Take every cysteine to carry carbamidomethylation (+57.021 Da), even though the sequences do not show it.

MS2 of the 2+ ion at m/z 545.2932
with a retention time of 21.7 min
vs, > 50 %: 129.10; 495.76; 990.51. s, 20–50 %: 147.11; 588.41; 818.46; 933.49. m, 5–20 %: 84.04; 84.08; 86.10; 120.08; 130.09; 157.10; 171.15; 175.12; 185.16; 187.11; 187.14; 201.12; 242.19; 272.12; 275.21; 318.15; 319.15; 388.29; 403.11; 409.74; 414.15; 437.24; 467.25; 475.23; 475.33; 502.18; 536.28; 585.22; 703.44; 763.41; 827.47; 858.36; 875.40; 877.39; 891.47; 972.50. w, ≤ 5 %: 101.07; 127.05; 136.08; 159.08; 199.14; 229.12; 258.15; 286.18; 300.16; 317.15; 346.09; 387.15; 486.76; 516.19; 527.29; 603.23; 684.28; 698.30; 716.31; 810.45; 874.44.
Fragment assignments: 147.11 y1 +K, 275.21 y2 +K, 388.29 y3 +L, 475.33 y4 +S, 588.41 y5 +L, 703.44 y6 +D, 818.46 y7 +D, 409.74 y7 2+, 933.49 y8 +D, 467.25 y8 2+, 990.51 y9 +G, 495.76 y9 2+, 157.10 b2 +VG, 272.12 b3 +D, 387.15 b4 +D, 502.18 b5 +D, 130.09 y1-NH3, 972.50 y9-H2O, 486.76 y9-H2O 2+, 684.28 b7-H2O, 129.10 a2, 536.28 prec-H2O 2+, 201.12 internal LS, 229.12 internal DL, 242.19 internal LK, 346.09 internal DDD, 403.11 internal GDDD, 84.08 imm. K-NH3, 86.10 imm. L/I
Matches:
* VGDDDLSLKK [secure, 99%]
Molecular formula: C46H80N12O18 | Precursor error: +0.5 ppm | Intensity explained: 70% | Residues whose order the peaks leave open: none

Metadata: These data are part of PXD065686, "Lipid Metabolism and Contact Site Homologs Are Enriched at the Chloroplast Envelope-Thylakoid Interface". The sample was obtained from Lathyrus oleraceus. Enzyme used for proteolysis: trypsin. Tandem mass spectra were obtained on Orbitrap Eclipse.